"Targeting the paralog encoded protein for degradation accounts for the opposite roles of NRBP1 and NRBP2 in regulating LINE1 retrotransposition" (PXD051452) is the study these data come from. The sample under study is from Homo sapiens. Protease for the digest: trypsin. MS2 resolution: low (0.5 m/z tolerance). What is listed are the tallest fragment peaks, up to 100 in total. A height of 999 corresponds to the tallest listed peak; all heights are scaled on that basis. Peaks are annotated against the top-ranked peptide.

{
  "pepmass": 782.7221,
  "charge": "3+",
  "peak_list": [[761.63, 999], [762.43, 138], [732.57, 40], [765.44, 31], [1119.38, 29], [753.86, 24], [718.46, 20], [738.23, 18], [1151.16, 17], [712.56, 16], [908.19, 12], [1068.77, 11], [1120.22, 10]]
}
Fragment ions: 761.63 y13^2+ or b13^2+
Sequences that fit:
1. VLEKC[Carbamidomethyl]GHLC[Carbamidomethyl]PAPC[Carbamidomethyl]HDQALIK 60%
Precursor neutral mass: 2345.144 Da